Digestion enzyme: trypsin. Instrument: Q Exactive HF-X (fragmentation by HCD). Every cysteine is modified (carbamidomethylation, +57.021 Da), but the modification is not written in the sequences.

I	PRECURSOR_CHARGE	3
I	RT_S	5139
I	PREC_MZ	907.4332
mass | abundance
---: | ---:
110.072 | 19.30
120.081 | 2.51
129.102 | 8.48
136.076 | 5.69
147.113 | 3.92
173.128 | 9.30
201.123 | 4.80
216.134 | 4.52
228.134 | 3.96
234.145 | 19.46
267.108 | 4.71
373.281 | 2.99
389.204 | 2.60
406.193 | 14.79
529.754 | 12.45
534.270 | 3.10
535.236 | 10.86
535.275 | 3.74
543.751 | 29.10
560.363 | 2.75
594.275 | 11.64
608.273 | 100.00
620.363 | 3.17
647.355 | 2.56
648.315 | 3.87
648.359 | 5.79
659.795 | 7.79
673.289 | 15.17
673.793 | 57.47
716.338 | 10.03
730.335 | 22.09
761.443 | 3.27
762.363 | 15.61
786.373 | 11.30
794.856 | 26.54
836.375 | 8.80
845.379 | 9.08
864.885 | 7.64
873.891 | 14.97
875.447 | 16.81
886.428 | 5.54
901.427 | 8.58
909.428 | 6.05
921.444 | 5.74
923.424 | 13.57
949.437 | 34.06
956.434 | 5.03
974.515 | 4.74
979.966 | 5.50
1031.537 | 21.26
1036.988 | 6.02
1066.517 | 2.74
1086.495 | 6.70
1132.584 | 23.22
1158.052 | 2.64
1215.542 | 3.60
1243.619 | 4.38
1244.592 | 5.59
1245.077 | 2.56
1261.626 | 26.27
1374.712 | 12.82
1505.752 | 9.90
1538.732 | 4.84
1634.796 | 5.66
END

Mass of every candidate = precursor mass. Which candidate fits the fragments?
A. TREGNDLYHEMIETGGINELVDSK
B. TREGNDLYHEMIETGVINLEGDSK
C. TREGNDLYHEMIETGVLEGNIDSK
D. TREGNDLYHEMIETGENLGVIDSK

Choice B (TREGNDLYHEMIETGVINLEGDSK). How many b and y ions does each candidate match? 22 for A, 31 for B, 26 for C and 22 for D.

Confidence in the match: 0.99
Peak labels: y(1) (147.113) | y(2) (234.145) | y(4) (406.193) | y(5) (535.236) | y(6) (648.315) | y(7) (762.363) | y(8) (875.447) | y(9) (974.515) | y(10) (1031.537) | y(11) (1132.584) | y(12) (1261.626) | y(13) (1374.712) | y(14) (1505.752) | y(15) (1634.796) | y(16)++ (886.428) | b(6) (673.289) | b(7) (786.373) | b(8) (949.437) | b(9) (1086.495) | b(9)++ (543.751) | b(10) (1215.542) | b(10)++ (608.273) | b(11)++ (673.793) | b(12)++ (730.335) | b(13)++ (794.856) | b(14)++ (845.379) | b(15)++ (873.891) | b(16)++ (923.424) | b(17)++ (979.966) | b(18)++ (1036.988) | b(20)++ (1158.052) | y(1)-H2O (129.102) | y(2)-H2O (216.134) | y(12)-H2O (1243.619) | y(12)-NH3 (1244.592) | b(14)-H2O++ (836.375) | b(15)-H2O++ (864.885) | a(8) (921.444) | p-H2O+++ (901.427) | int(IN) (228.134) | int(HE) (267.108) | H immonium (110.072) | Y immonium (136.076)